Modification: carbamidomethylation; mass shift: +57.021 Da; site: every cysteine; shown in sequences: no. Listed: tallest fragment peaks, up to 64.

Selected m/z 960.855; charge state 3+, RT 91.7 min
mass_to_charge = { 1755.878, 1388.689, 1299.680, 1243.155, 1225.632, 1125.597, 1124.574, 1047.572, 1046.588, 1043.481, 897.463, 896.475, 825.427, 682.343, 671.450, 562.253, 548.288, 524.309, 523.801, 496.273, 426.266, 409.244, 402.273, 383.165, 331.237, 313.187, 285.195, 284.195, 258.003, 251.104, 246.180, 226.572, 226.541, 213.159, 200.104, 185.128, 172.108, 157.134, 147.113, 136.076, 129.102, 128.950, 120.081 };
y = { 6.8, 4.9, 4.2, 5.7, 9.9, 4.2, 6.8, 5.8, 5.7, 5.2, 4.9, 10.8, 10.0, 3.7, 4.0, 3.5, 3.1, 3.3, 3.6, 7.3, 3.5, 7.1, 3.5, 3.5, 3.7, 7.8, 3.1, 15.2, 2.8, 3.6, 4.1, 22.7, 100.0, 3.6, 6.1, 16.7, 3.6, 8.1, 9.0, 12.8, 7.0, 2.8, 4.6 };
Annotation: 147.113: y(1) | 331.237: y(3) | 402.273: y(4) | 671.450: y(7) | 1046.588: y(10) | 523.801: y(10)²⁺ | 1755.878: y(16) | 185.128: b(2) | 284.195: b(3) | 129.102: y(1)-H2O | 157.134: a(2) | 120.081: F immonium | 136.076: Y immonium
First choice: AIVLSGGGSAALKPSYFTNPYDGLVAALK (prob. 90%)
Modified residues: none
Formula: C133H210N32O39
From protein: beta-glucosidase (FOMPIDRAFT_80649, S8DU32)
Measured neutral mass: 2879.543 Da
Residues the ladder does not order: A1-I2, L4-K13, P14-N19, P20-D22, G23-V25, A27-L28
Probably co-isolated: QAILSETGGGETTSCYTDLASELSYVK (3+), giving 200.104: b(2) | 246.180: y(2) | 313.187: b(3) | 409.244: y(3) | 896.475: y(8) | 1225.632: y(11) | 1388.689: y(12)

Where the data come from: organism=Fomitopsis pinicola. For digestion, trypsin was used. The instrument in this experiment was Orbitrap Exploris 480.